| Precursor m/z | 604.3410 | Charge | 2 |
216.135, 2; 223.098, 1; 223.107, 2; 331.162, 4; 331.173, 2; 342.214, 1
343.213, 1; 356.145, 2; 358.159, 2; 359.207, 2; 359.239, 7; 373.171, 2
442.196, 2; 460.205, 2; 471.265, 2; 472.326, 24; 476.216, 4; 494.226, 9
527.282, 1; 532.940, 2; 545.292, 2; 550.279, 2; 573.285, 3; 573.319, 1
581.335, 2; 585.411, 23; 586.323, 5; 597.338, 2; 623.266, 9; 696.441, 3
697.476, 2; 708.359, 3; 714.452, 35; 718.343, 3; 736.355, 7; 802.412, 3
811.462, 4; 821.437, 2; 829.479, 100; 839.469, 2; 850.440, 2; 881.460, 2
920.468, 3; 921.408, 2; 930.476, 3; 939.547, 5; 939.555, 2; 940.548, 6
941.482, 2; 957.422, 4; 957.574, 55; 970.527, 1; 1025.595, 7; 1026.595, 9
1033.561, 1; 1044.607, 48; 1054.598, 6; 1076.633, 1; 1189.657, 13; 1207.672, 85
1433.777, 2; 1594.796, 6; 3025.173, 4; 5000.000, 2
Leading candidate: YSKDEILALR (0.90); or YSKDEIIALR (0.10)
These differ only by I and L, which have the same mass.
PTMs: none | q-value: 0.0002 | Residues the ladder does not order: none
Peaks accounted for for the leading candidate: 359.239 = y3 +ALR, 472.326 = y4 +L, 585.411 = y5 +I, 714.452 = y6 +E, 829.479 = y7 +D, 957.574 = y8 +K, 1044.607 = y9 +S, 494.226 = b4, 623.266 = b5 +E, 736.355 = b6 +I, 920.468 = b8 +LA, 1033.561 = b9 +L, 342.214 = y3-17, 696.441 = y6-18, 811.462 = y7-18, 939.555 = y8-18, 940.548 = y8-17, 1026.595 = y9-18, 476.216 = b4-18, 718.343 = b6-18, 223.107 = a2, 708.359 = a6, 1207.672 = precursor, 216.135 = internal SK, 331.162 = internal SKD, 358.159 = internal DEI, 373.171 = internal KDE, 460.205 = internal SKDE

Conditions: Species: Adineta vaga. Digestion enzyme: trypsin. MS/MS acquired on timsTOF Pro.